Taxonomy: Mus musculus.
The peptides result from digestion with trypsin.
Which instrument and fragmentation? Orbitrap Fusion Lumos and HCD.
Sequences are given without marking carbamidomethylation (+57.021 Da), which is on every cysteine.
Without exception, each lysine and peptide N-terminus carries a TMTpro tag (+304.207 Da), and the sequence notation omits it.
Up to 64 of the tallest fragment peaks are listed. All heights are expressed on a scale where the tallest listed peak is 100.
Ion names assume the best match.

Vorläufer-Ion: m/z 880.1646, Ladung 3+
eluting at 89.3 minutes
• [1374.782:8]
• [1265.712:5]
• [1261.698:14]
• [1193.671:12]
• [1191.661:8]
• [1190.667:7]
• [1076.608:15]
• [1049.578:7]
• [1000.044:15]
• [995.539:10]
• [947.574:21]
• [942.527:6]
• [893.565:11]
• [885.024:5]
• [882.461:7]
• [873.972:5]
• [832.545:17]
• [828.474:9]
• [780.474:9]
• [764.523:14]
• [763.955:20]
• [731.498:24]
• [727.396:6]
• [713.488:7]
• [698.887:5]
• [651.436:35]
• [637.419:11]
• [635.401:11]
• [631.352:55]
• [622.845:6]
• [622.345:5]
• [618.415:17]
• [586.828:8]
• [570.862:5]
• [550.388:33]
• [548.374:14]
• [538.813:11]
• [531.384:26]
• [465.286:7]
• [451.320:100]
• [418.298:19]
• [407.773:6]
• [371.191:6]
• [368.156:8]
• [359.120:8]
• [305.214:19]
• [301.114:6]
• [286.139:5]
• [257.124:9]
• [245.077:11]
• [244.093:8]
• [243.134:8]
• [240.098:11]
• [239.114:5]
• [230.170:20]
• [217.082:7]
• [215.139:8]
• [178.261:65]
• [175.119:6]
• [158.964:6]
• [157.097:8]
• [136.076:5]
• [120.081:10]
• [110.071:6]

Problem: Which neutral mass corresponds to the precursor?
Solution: By the relation M = (m/z − 1.00728) × 3, M is 2637.472 Da.

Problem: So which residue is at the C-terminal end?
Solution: Lysine, i.e. K.

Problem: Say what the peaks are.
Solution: 451.320 y1 +K, 550.388 y2 +V, 651.436 y3 +T, 764.523 y4 +L, 893.565 y5 +E, 1193.671 y8 +GNE, 418.298 b1 +L, 531.384 b2 +I, 618.415 b3 +S, 731.498 b4 +L, 832.545 b5 +T, 947.574 b6 +D, 1076.608 b7 +E, 1190.667 b8 +N, 1261.698 b9 +A, 1374.782 b10 +L, 713.488 b4-H2O, 215.139 int(LT), 217.082 int(TD), 243.134 int(EL), 244.093 int(EN), 245.077 int(DE), 301.114 int(GNE), 359.120 int(DEN), 305.214 intact tag, 1191.661 b8 isotope

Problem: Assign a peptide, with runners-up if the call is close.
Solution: LISLTDENALAGNEELTVK - 99%